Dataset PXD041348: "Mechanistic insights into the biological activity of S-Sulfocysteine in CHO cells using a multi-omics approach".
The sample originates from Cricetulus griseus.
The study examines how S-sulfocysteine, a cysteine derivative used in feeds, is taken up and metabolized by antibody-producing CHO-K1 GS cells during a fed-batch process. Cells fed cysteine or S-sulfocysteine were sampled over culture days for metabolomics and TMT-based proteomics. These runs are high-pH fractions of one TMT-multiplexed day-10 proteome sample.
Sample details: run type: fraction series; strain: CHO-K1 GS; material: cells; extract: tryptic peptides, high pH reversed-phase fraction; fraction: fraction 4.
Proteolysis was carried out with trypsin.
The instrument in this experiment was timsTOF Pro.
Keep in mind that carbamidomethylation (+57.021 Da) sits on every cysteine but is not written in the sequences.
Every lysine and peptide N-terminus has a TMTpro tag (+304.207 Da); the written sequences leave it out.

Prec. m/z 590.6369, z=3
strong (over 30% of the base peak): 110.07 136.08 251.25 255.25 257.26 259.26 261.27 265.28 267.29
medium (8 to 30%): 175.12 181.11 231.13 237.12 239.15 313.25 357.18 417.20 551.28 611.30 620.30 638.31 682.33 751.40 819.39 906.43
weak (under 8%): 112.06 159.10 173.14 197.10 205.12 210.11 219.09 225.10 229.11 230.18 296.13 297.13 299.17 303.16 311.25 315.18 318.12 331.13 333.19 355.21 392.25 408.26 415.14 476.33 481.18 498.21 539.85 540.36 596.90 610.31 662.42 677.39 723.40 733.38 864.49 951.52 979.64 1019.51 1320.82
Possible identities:
1. MDSILSHALYCR [very strong]
Mods: only the fixed ones
Chemical formula: C70[13C]7H125N19[15N]2O22S2
Calculated mass: 1768.8925 Da
Error: -2.0 ppm
Measured neutral mass: 1768.889 Da
Annotation: 110.07 -> imm. H; 136.08 -> imm. Y; 175.12 -> y1; 318.12 -> y2-NH3; 408.26 -> a1; 481.18 -> y3-NH3; 498.21 -> y3; 551.28 -> b2; 610.31 -> y10^2; 611.30 -> y4; 620.30 -> b3-H2O; 638.31 -> b3; 682.33 -> y5; 723.40 -> a4; 733.38 -> b4-H2O; 751.40 -> b4; 819.39 -> y6; 864.49 -> b5; 906.43 -> y7; 951.52 -> b6; 1019.51 -> y8